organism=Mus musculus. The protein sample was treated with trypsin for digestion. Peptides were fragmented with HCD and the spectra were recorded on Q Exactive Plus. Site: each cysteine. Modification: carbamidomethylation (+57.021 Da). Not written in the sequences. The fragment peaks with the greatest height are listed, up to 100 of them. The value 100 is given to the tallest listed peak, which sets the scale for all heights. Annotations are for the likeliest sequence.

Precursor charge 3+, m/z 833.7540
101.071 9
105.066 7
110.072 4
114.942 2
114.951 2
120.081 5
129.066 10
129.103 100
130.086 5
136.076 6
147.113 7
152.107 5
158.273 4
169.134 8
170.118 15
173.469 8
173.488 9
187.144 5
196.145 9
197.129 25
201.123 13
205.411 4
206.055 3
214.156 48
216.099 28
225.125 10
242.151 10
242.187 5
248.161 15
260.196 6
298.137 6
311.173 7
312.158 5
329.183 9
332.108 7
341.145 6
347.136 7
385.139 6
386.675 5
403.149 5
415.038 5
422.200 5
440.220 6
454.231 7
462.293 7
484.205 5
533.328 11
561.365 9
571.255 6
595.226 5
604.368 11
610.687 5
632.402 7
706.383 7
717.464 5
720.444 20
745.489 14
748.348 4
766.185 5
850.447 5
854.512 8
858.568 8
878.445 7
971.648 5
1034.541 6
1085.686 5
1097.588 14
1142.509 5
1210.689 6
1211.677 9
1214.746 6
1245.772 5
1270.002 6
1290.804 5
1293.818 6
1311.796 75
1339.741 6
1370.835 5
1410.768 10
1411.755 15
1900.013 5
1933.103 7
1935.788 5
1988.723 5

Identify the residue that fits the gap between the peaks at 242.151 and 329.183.
The gap is 87.032, which matches serine (S), residue mass 87.032.

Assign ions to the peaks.
a1: 101.071
imm. H: 110.072
y1-H2O: 129.103
y1-NH3: 130.086
y1: 147.113
a2: 214.156
b2-NH3: 225.125
b2: 242.151
y2: 248.161
b3-H2O: 311.173
b3-NH3: 312.158
b3: 329.183
internal-DDT: 332.108
internal-ADDT: 403.149
b4-NH3: 440.220
y3: 462.293
y4: 533.328
b5-NH3: 571.255
y5: 604.368
y6: 717.464
y7: 854.512
y9: 1097.588
b11-H2O: 1142.509
y10: 1210.689
y11: 1339.741
y12: 1410.768

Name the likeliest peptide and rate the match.
QISQMADDTVAELDQHLAAK[+86.0368]TK
Conf.: strong, 90%

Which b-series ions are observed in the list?
b2 and b3.